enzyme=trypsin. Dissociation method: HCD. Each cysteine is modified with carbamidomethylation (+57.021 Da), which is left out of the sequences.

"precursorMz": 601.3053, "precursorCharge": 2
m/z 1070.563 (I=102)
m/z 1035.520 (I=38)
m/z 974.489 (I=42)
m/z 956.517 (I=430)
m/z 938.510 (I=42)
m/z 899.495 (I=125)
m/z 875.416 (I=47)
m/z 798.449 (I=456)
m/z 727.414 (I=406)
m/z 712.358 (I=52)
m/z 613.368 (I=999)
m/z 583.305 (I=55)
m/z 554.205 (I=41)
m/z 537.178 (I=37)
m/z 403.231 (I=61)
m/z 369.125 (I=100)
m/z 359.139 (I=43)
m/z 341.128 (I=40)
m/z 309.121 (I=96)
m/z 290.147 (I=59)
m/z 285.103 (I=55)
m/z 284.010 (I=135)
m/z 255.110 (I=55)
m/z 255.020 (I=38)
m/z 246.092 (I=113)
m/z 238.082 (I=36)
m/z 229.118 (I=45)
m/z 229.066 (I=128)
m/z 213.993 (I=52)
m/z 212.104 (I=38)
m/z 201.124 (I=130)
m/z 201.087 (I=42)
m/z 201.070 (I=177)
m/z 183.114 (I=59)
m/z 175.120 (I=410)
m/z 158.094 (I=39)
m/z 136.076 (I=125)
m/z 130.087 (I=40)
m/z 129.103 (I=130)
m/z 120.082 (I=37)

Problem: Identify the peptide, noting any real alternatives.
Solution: MNGTANPLLDR
ID confidence: 99%

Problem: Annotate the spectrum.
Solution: 613.368 = y5, 798.449 = y7, 956.517 = y9, 175.120 = y1, 727.414 = y6, 201.124 = int LD-CO, 229.066 = b2-NH3, 899.495 = y8, 246.092 = b2, 1070.563 = y10, 403.231 = y3, 290.147 = y2, 285.103 = b3-H2O, 229.118 = int LD, 938.510 = y9-H2O, 158.094 = y1-NH3, 212.104 = int NP

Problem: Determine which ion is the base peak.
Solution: The peak at m/z 613.368 is y5: the last 5 residues (PLLDR), charge 1+.

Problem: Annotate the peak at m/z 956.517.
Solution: m/z: 956.517 | Ion: y9 | Description: the last 9 residues (GTANPLLDR), charge 1+

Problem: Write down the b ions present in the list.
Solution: b2.